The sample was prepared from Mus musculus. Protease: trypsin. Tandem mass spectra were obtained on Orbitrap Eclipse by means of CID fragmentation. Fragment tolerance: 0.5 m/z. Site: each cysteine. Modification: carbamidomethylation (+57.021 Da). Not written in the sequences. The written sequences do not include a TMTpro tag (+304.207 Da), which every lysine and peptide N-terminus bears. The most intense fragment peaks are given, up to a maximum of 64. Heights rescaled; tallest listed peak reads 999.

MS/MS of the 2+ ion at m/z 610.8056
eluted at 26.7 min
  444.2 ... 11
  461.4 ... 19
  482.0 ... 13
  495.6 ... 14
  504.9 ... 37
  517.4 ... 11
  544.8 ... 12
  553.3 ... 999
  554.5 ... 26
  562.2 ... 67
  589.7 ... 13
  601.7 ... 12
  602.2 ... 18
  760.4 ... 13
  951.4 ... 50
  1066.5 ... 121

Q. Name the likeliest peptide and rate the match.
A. RPSANCDP - near certain

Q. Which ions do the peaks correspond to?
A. 553.3 -> b7^2

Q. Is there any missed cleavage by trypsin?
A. None were missed.

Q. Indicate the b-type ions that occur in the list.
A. b7.

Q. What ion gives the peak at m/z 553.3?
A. m/z 553.3 is assigned as b7^2, that is, the first 7 residues (RPSANCD), charge 2+.

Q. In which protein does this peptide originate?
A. Glutamine synthetase (Glul, P15105), residues 341 to 348 (other genes whose proteins hold it: 1).